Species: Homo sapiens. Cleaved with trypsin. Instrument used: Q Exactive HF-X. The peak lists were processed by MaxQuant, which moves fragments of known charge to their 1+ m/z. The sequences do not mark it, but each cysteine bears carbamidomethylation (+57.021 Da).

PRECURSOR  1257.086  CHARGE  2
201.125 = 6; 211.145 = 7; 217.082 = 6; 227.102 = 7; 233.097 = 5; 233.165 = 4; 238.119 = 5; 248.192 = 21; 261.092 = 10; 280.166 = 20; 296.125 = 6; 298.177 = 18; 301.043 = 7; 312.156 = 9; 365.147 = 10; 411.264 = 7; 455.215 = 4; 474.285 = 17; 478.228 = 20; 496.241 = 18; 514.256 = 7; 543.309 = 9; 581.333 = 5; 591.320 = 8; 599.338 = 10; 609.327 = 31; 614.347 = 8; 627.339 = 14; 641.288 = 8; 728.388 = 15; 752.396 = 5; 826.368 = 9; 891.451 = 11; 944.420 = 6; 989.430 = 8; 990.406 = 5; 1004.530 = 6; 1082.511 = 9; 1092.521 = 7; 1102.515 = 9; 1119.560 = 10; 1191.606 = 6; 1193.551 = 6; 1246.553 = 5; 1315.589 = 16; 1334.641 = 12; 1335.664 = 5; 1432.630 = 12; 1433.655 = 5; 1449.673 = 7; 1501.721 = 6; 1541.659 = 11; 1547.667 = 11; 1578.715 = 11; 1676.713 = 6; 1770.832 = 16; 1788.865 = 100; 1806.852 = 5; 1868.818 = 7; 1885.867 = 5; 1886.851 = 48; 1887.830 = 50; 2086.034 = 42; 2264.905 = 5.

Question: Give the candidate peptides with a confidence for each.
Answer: LSEPSLPIEDSQDLYNAS(ph)PEPK(+4)
Estimated confidence: almost certain, 99%
Close rivals: none in contention

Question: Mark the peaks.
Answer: b_2 201.125, int LP 211.145, int SE 217.082, int EP 227.102, y_2 248.192, int PSL-H2O 280.166, int PSL 298.177, b_3-H2O 312.156, int SLPI 411.264, int PIED 455.215, y_4 474.285, b_5-H2O 496.241, b_5 514.256, y_5-H3PO4 543.309, b_6-H2O 609.327, y_6-H3PO4 614.347, b_6 627.339, y_5 641.288, y_7-H3PO4 728.388, y_7 826.368, y_8-H3PO4 891.451, y_8 989.430, y_9-H3PO4 1004.530, y_19 2+ 1092.521, y_9 1102.515, y_10-H3PO4 1119.560, y_12 1432.630, y_13-H3PO4 1449.673, y_13 1547.667, y_14-H3PO4 1578.715, y_14 1676.713, y_16-H3PO4 1788.865, y_16-H2O 1868.818, y_16 1886.851, y_19-H3PO4 2086.034

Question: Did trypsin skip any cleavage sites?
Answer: None were missed.